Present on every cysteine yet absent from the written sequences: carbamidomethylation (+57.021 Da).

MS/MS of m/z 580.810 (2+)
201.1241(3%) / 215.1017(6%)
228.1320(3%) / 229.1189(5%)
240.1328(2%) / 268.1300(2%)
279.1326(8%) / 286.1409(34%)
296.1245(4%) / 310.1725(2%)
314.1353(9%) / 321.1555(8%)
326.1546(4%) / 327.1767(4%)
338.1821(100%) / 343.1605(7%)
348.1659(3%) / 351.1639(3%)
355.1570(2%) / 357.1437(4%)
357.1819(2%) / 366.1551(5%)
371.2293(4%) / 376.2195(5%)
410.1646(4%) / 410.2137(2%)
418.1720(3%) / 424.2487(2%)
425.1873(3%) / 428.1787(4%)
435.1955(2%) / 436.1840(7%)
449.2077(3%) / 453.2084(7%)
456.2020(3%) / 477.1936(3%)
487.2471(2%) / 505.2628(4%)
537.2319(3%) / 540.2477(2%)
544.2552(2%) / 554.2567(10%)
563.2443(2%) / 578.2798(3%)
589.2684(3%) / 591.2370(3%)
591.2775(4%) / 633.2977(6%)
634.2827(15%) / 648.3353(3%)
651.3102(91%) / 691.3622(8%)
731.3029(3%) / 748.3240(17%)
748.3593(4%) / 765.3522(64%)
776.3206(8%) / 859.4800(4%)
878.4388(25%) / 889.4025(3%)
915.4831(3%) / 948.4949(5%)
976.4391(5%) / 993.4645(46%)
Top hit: DLQLSVESAAK
Posterior probability: 90%
Elemental formula: C49H85N13O19; Cleavages seen: 5 of 10; Residues the ladder does not order: D1-L2, S5-V6, S8-K11
Interpreted peaks: 201.1241: a2 | 229.1189: b2 | 357.1819: b3 | 376.2195: y4 | 487.2471: y5-H2O | 505.2628: y5 | 691.3622: y7 | 915.4831: y9-NH3

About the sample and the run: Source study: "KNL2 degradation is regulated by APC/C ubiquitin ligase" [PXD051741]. The sample was prepared from Arabidopsis thaliana. Sample details: extract: IgG bead affinity purification, in-gel tryptic digest. Cleaved with trypsin. The instrument used was maXis.